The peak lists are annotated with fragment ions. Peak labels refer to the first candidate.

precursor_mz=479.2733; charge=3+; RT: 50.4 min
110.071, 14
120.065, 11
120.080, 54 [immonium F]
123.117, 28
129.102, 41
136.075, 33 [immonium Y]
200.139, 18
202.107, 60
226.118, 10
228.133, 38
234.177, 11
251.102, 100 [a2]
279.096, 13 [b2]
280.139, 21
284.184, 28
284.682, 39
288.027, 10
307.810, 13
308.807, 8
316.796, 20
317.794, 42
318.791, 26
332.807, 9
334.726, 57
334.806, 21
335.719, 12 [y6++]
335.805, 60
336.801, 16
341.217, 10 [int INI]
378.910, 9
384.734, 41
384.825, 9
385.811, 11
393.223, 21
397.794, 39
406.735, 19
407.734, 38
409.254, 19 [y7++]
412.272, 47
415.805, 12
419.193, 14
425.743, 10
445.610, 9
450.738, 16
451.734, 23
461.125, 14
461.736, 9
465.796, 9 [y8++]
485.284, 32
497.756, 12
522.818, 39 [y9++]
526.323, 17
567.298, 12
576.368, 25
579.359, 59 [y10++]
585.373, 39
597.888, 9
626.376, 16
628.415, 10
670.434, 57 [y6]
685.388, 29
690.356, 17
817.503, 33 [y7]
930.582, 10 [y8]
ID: DYINIFPKRKAA
Confidence: high, 90%
Modifications: none | Formula: C67H106N18O17 | Monoisotopic mass: 1434.7983 Da | Bonds covered: 5 of 11 | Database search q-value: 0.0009 | Protein: Adhesion G protein-coupled receptor L4 (ADGRL4, Q9HBW9) | Protein's organism: Homo sapiens

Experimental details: The specimen is from Homo sapiens. Proteolytic digestion was not part of the sample preparation. The spectra come from LTQ Orbitrap, and fragmentation was by HCD.